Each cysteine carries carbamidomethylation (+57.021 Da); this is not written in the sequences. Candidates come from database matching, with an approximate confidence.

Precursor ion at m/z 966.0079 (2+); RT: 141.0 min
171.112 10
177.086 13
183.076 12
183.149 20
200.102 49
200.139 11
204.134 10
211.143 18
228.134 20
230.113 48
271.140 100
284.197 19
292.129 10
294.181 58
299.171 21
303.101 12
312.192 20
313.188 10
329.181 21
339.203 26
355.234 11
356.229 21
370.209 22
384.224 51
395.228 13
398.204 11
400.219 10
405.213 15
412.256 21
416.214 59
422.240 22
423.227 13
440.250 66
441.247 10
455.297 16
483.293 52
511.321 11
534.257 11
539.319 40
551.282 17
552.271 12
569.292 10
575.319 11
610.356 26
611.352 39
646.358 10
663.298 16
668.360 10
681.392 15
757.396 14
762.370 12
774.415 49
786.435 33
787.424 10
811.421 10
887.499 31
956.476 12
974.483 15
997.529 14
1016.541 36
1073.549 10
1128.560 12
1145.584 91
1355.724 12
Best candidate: AQALVQYLEEPLTQVAAS (almost certain, 99%)
Modified residues: none; Formula: C86H139N21O29; Intensity explained: 74%; Bond coverage: 11 of 17; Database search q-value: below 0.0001; Source protein: Ragulator complex protein LAMTOR2 (LAMTOR2, Q9Y2Q5); Location: 108-125; Taxon: Homo sapiens; Precursor neutral mass: 1930.001 Da; Order taken from the database: A1-Q2, P11-L12, T13-A16, A17-S18
Peak identities:
171.112 10 VA internal
177.086 13 y2
183.076 12 b2-NH3
183.149 20 PL-CO internal
200.102 49 b2
200.139 11 VQ-CO internal
204.134 10 ?
211.143 18 PL internal
228.134 20 VQ internal
230.113 48 y3-H2O
271.140 100 b3
284.197 19 ALV internal
292.129 10 QY internal
294.181 58 PLT-H2O internal
299.171 21 QVA internal
303.101 12 ?
312.192 20 PLT internal
313.188 10 QAL internal
329.181 21 y4-H2O
339.203 26 ?
355.234 11 ?
356.229 21 a4
370.209 22 QVAA internal
384.224 51 b4
395.228 13 ?
398.204 11 ?
400.219 10 TQVA internal
405.213 15 QYL internal
412.256 21 QALV internal
416.214 59 ?
422.240 22 ?
423.227 13 ?
440.250 66 PLTQ internal
441.247 10 ?
455.297 16 a5
483.293 52 b5
511.321 11 ?
534.257 11 QYLE internal
539.319 40 PLTQV internal
551.282 17 ?
552.271 12 ?
569.292 10 ?
575.319 11 ?
610.356 26 PLTQVA internal
611.352 39 b6
646.358 10 ?
663.298 16 ?
668.360 10 ?
681.392 15 ?
757.396 14 ?
762.370 12 ?
774.415 49 b7
786.435 33 y8
787.424 10 ?
811.421 10 ?
887.499 31 b8
956.476 12 ?
974.483 15 ?
997.529 14 ?
1016.541 36 b9
1073.549 10 ?
1128.560 12 b10-NH3
1145.584 91 b10
1355.724 12 b12

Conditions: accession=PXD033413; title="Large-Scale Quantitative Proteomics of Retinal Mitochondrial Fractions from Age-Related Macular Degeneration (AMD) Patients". Sample source (organism): Homo sapiens. The sample: material: retinal pigment epithelium, organelle-enriched fraction; clinical group: no AMD (Minnesota Grading System stage 1). The peptides come from proteins digested with trypsin. Recorded on Orbitrap Fusion Lumos.